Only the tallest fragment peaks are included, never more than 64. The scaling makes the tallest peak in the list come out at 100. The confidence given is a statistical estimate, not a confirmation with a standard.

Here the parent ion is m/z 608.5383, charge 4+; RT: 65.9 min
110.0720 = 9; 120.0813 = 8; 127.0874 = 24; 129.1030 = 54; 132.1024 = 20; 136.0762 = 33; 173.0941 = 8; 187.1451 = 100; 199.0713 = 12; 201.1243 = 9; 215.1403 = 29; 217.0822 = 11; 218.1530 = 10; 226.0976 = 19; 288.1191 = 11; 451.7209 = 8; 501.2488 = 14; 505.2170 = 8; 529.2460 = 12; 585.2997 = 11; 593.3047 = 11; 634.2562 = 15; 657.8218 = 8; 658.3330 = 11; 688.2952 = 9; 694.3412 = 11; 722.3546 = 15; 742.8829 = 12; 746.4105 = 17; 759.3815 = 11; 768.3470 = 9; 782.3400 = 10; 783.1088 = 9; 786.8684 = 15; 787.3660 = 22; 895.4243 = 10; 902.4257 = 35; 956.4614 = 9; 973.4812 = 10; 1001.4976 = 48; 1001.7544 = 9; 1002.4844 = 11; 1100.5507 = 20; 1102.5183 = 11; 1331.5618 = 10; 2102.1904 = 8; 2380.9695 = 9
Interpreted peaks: 132.1024 (y1 +L), 529.2460 (y4 +HEM), 1331.5618 (y11), 215.1403 (b2 +TI), 902.4257 (b8), 451.7209 (b8^2), 1001.4976 (b9 +V), 501.2488 (b9^2), 1100.5507 (b10 +V), 694.3412 (b13^2 +SEA), 768.3470 (y6-NH3), 895.4243 (y7-H2O), 585.2997 (b11-H2O^2), 187.1451 (a2), 199.0713 (int SE-H2O), 217.0822 (int SE), 288.1191 (int SEA), 110.0720 (imm. H)
Match: TIETRDGEVVSEAMQQQHEML (90%)
Molecular formula: C99H163N29O38S2
Calculated monoisotopic mass: 2430.1155 Da
Error: +3.5 ppm
Intensity explained: 48%
Protein match: Desmin (DES, A0A6J0THG0)
Location: 442-462
Order taken from the database: T1-I2, E3-E8, S11-A13, M14-Q17, H18-M20

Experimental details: The study's record names Anolis carolinensis and Pogona vitticeps. The study tests whether genes linked to claws (hair keratin homologs and epidermal differentiation complex genes EDYM1 and EDCCs) are expressed as proteins in lizard claws. Claws or claw-bearing toes and skin of the green anole and bearded dragon were compared by shotgun proteomics. Tissue lysed in urea/thiourea/CHAPSO/DTT at 70 °C, homogenized, reduced, alkylated, SP3 bead cleanup, trypsin/LysC digestion, SPE; nano-LC Ultimate 3000 with Orbitrap Exploris 480 and FAIMS. Sample conditions: material: back skin. The proteins underwent trypsin digestion. Fragmentation was carried out by HCD, with Orbitrap Exploris 480 as the instrument.